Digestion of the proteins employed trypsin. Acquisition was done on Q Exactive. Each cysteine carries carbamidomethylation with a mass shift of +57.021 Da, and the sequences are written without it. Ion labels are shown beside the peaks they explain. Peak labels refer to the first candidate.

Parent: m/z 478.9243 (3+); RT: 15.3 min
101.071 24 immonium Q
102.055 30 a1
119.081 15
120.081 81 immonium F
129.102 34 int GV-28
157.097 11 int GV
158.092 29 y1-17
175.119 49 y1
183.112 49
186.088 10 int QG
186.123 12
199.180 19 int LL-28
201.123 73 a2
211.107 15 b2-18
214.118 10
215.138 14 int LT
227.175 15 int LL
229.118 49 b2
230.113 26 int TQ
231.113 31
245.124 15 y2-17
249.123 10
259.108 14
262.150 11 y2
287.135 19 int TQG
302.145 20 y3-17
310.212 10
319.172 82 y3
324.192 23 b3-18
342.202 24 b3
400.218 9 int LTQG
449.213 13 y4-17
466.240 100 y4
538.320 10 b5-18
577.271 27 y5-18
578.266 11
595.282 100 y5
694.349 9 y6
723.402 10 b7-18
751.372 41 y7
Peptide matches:
  EVLLTQGVEFGSR, 0.99
Modifications: none; Formula: C63H103N17O21; Explained intensity: 86%; Bonds covered: 9 of 12; Observed mass: 1433.751 Da; Order not shown by the fragments: E1-V2, L4-Q6